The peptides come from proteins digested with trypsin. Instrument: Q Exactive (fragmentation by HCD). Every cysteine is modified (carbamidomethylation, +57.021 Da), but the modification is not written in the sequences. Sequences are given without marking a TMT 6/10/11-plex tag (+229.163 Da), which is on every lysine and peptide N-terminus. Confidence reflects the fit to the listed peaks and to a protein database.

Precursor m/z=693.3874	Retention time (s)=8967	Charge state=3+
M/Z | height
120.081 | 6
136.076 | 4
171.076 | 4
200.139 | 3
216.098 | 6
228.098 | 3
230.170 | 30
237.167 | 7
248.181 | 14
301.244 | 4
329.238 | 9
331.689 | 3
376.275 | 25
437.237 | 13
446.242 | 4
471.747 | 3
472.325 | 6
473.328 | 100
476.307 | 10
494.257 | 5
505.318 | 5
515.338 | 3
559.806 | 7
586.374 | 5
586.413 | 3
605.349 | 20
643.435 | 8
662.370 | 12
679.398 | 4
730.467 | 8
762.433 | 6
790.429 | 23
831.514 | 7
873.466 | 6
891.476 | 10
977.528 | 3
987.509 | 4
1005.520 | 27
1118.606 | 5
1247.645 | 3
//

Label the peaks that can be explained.
y1 (376.28), y2 (473.33), y2^2 (237.17), y3 (586.41), y4 (643.44), y5 (730.47), y6 (831.51), b1 (329.24), b2 (476.31), b3 (605.35), b4 (662.37), b5 (790.43), b6 (891.48), b7 (1005.52), b8 (1118.61), b9 (1247.65), b6-H2O (873.47), b7-H2O (987.51), a1 (301.24), a5 (762.43), a7 (977.53), internal TN (216.10), imm. F (120.08), tag ion (230.17)

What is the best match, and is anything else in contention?
VFEGQTNIETSGLPK [99%]

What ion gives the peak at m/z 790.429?
The peak at m/z 790.429 is assigned to b5, which represents the first 5 residues (VFEGQ), charge 1+.

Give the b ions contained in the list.
b1, b2, b3, b4, b5, b6, b7, b8 and b9.

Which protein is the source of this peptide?
SH3 domain-containing protein 19 (SH3D19, Q5HYK7), residues 19 to 33.